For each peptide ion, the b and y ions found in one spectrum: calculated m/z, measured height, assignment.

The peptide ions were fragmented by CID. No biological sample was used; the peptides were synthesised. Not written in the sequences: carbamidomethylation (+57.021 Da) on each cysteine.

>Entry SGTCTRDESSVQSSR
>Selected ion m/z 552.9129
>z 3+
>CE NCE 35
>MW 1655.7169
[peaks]
175.095 ... 2 = y3(2+)
175.119 ... 2 = y1
239.124 ... 3 = y4(2+)
246.108 ... 2 = b3
262.151 ... 4 = y2
288.659 ... 6 = y5(2+)
332.148 ... 6 = b6(2+)
332.175 ... 6 = y6(2+)
349.183 ... 26 = y3
375.691 ... 4 = y7(2+)
389.661 ... 2 = b7(2+)
406.139 ... 1 = b4
440.212 ... 2 = y8(2+)
454.182 ... 9 = b8(2+)
477.242 ... 76 = y4
497.698 ... 10 = b9(2+)
497.725 ... 10 = y9(2+)
507.187 ... 1 = b5
541.214 ... 100 = b10(2+)
576.310 ... 26 = y5
590.749 ... 14 = b11(2+)
626.300 ... 16 = y11(2+)
654.778 ... 16 = b12(2+)
663.288 ... 17 = b6
663.342 ... 17 = y6
698.294 ... 6 = b13(2+)
706.315 ... 33 = y12(2+)
741.810 ... 1 = b14(2+)
750.374 ... 13 = y7
756.839 ... 12 = y13(2+)
778.315 ... 1 = b7
785.350 ... 2 = y14(2+)
879.417 ... 2 = y8
907.357 ... 3 = b8
994.389 ... 3 = b9
994.444 ... 3 = y9
1081.422 ... 3 = b10
1180.490 ... 1 = b11

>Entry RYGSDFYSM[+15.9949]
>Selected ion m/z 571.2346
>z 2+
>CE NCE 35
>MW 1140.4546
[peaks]
166.053 ... 10 = y1
232.616 ... 1 = b4(2+)
253.085 ... 54 = y2
320.172 ... 2 = b2
363.664 ... 1 = b6(2+)
377.193 ... 1 = b3
416.149 ... 30 = y3
445.196 ... 2 = b7(2+)
464.225 ... 4 = b4
488.712 ... 5 = b8(2+)
563.217 ... 30 = y4
579.252 ... 8 = b5
678.244 ... 2 = y5
726.321 ... 41 = b6
765.276 ... 2 = y6
822.297 ... 2 = y7
889.384 ... 100 = b7
976.416 ... 50 = b8
985.361 ... 1 = y8

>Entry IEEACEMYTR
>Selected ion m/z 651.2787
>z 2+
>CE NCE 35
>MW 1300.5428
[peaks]
243.134 ... 31 = b2
276.167 ... 25 = y2
350.160 ... 7 = y5(2+)
372.177 ... 21 = b3
430.175 ... 8 = y6(2+)
439.230 ... 37 = y3
443.214 ... 18 = b4
530.215 ... 28 = y8(2+)
570.270 ... 39 = y4
594.737 ... 29 = y9(2+)
603.244 ... 34 = b5
699.313 ... 34 = y5
732.287 ... 17 = b6
859.344 ... 56 = y6
863.327 ... 16 = b7
930.381 ... 46 = y7
1026.391 ... 14 = b8
1059.423 ... 100 = y8
1127.438 ... 23 = b9
1188.466 ... 3 = y9

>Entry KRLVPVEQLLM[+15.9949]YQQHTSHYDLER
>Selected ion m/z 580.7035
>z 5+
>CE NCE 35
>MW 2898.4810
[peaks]
175.119 ... 10 = y1
209.126 ... 2 = y3(2+)
231.831 ... 4 = b6(3+)
249.182 ... 5 = b4(2+)
266.640 ... 4 = y4(2+)
274.845 ... 2 = b7(3+)
278.136 ... 2 = y6(3+)
285.203 ... 3 = b2
297.708 ... 7 = b5(2+)
304.162 ... 7 = y2
307.147 ... 1 = y7(3+)
317.531 ... 4 = b8(3+)
347.242 ... 32 = b6(2+)
348.172 ... 9 = y5(2+)
355.226 ... 6 = b9(3+)
386.516 ... 7 = y9(3+)
392.920 ... 5 = b10(3+)
398.287 ... 8 = b3
411.763 ... 37 = b7(2+)
417.246 ... 26 = y3
429.202 ... 8 = y10(3+)
441.932 ... 13 = b11(3+)
460.217 ... 29 = y7(2+)
475.793 ... 17 = b8(2+)
496.287 ... 21 = b12(3+)
497.356 ... 49 = b4
510.741 ... 41 = y8(2+)
526.243 ... 36 = y12(3+)
532.273 ... 100 = y4
532.335 ... 100 = b9(2+)
538.973 ... 43 = b13(3+)
575.255 ... 9 = y13(3+)
579.270 ... 1 = y9(2+)
588.877 ... 12 = b10(2+)
594.409 ... 12 = b5
612.949 ... 57 = y14(3+)
627.345 ... 14 = b15(3+)
643.300 ... 29 = y10(2+)
650.644 ... 64 = y15(3+)
661.028 ... 18 = b16(3+)
662.394 ... 33 = b11(2+)
690.038 ... 27 = b17(3+)
693.330 ... 85 = y16(3+)
693.477 ... 85 = b6
695.336 ... 30 = y5
707.329 ... 28 = y11(2+)
735.725 ... 27 = b18(3+)
736.344 ... 50 = y17(3+)
769.367 ... 25 = y18(3+)
788.861 ... 35 = y12(2+)
801.718 ... 10 = y19(3+)
822.520 ... 27 = b7
828.422 ... 14 = b20(3+)
832.395 ... 9 = y6
834.741 ... 3 = y20(3+)
862.378 ... 26 = y13(2+)
866.116 ... 4 = b21(3+)
871.985 ... 4 = b14(2+)
872.436 ... 4 = y21(3+)
919.427 ... 18 = y7
924.469 ... 3 = y22(3+)
940.514 ... 3 = b15(2+)
950.578 ... 4 = b8
975.462 ... 9 = y15(2+)
1020.474 ... 2 = y8
1034.554 ... 1 = b17(2+)
1039.492 ... 1 = y16(2+)
1063.662 ... 3 = b9
1103.083 ... 1 = b18(2+)
1104.013 ... 2 = y17(2+)
1157.533 ... 1 = y9
1176.746 ... 1 = b10
1184.615 ... 1 = b19(2+)
1298.671 ... 1 = b21(2+)
1323.782 ... 1 = b11

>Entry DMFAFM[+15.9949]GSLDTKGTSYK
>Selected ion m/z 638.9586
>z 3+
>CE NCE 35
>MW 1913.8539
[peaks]
199.108 ... 1 = y3(2+)
247.075 ... 9 = b2
278.142 ... 1 = y5(2+)
310.176 ... 1 = y2
342.190 ... 1 = y6(2+)
392.714 ... 2 = y7(2+)
394.143 ... 6 = b3
397.208 ... 1 = y3
450.227 ... 2 = y8(2+)
465.180 ... 5 = b4
506.769 ... 1 = y9(2+)
550.285 ... 1 = y10(2+)
555.277 ... 1 = y5
578.796 ... 5 = y11(2+)
612.249 ... 3 = b5
652.314 ... 8 = y12(2+)
680.799 ... 1 = b12(2+)
683.372 ... 1 = y6
709.310 ... 1 = b13(2+)
725.848 ... 29 = y13(2+)
759.284 ... 1 = b6
761.366 ... 44 = y14(2+)
784.420 ... 1 = y7
803.350 ... 2 = b15(2+)
816.305 ... 1 = b7
834.901 ... 100 = y15(2+)
884.881 ... 1 = b16(2+)
899.447 ... 1 = y8
900.421 ... 1 = y16(2+)
903.338 ... 1 = b8
1012.531 ... 1 = y9
1016.422 ... 1 = b9
1131.448 ... 1 = b10
1156.584 ... 1 = y11

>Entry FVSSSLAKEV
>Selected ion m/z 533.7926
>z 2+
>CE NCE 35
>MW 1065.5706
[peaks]
247.129 ... 24 = y2
247.144 ... 24 = b2
280.176 ... 1 = y5(2+)
334.176 ... 5 = b3
367.208 ... 1 = y7(2+)
375.224 ... 10 = y3
410.724 ... 3 = y8(2+)
410.732 ... 3 = b8(2+)
421.208 ... 1 = b4
446.261 ... 14 = y4
460.258 ... 1 = y9(2+)
475.253 ... 28 = b9(2+)
508.240 ... 3 = b5
559.345 ... 7 = y5
621.324 ... 6 = b6
646.377 ... 7 = y6
692.361 ... 8 = b7
733.409 ... 9 = y7
820.441 ... 100 = y8
820.456 ... 100 = b8
919.509 ... 1 = y9
949.499 ... 30 = b9

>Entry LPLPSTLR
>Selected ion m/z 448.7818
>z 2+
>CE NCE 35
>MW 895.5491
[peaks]
175.119 ... 1 = y1
211.144 ... 38 = b2
287.171 ... 15 = y5(2+)
324.228 ... 24 = b3
343.713 ... 25 = y6(2+)
389.251 ... 1 = y3
392.240 ... 70 = y7(2+)
421.281 ... 1 = b4
476.283 ... 7 = y4
508.313 ... 1 = b5
573.336 ... 100 = y5
609.361 ... 1 = b6
686.420 ... 39 = y6
722.445 ... 1 = b7
783.472 ... 10 = y7

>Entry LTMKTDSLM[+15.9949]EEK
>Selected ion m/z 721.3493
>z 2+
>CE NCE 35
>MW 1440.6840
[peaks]
215.139 ... 2 = b2
276.155 ... 8 = y2
346.180 ... 1 = b3
389.194 ... 1 = b7(2+)
405.198 ... 4 = y3
434.192 ... 1 = y7(2+)
474.274 ... 9 = b4
519.254 ... 2 = b9(2+)
548.763 ... 25 = y9(2+)
552.233 ... 8 = y4
575.322 ... 14 = b5
583.775 ... 2 = b10(2+)
614.283 ... 53 = y10(2+)
648.297 ... 10 = b11(2+)
664.807 ... 43 = y11(2+)
665.317 ... 43 = y5
690.349 ... 47 = b6
752.349 ... 40 = y6
777.381 ... 4 = b7
867.376 ... 30 = y7
890.465 ... 8 = b8
968.424 ... 100 = y8
1037.501 ... 4 = b9
1096.519 ... 22 = y9
1166.543 ... 17 = b10
1227.560 ... 10 = y10
1295.586 ... 14 = b11
1328.607 ... 1 = y11

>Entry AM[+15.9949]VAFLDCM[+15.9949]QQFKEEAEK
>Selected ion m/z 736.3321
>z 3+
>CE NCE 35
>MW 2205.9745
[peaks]
219.080 ... 4 = b2
276.155 ... 1 = y2
303.142 ... 1 = y5(2+)
318.148 ... 9 = b3
347.193 ... 1 = y3
367.190 ... 1 = y6(2+)
389.185 ... 6 = b4
440.724 ... 1 = y7(2+)
476.235 ... 1 = y4
504.753 ... 1 = y8(2+)
536.254 ... 4 = b5
568.783 ... 1 = y9(2+)
605.278 ... 1 = y5
649.338 ... 5 = b6
722.316 ... 10 = y11(2+)
764.365 ... 1 = b7
779.829 ... 22 = y12(2+)
801.859 ... 1 = b13(2+)
880.441 ... 1 = y7
909.906 ... 86 = y14(2+)
924.395 ... 1 = b8
930.902 ... 1 = b15(2+)
945.424 ... 100 = y15(2+)
966.420 ... 1 = b16(2+)
1008.500 ... 1 = y8
1030.942 ... 1 = b17(2+)
1071.431 ... 1 = b9
1136.558 ... 1 = y9
1199.489 ... 1 = b10
1327.548 ... 1 = b11
1443.624 ... 1 = y11
1474.616 ... 1 = b12
1602.711 ... 1 = b13